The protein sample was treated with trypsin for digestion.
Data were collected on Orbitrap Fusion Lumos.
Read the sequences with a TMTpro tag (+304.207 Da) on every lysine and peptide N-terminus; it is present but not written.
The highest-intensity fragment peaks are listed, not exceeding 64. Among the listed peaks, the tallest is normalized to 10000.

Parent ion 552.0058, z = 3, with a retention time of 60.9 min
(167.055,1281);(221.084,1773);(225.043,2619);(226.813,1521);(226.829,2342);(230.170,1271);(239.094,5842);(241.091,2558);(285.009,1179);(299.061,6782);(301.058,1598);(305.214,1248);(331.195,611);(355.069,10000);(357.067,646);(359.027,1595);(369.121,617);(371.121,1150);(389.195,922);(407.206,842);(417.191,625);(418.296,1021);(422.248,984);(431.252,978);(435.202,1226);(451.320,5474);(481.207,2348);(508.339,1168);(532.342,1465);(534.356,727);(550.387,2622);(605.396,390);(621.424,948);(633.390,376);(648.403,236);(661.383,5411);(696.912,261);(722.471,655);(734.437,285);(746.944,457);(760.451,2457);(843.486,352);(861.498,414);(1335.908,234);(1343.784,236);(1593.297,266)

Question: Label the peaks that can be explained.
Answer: 451.320 y1+, 550.387 y2+, 621.424 y3+, 722.471 y4+, 418.296 b1+, 532.342 b2+, 661.383 b3+, 760.451 b4+, 861.498 b5+, 843.486 b5-H2O+, 633.390 a3+, 305.214 whole tag

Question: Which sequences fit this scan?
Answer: INEVTATAVK
Estimated confidence: 0.99
Close rivals: none found

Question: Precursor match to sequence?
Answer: The calculated value is m/z 552.0059, and the resulting error is -0.1 ppm.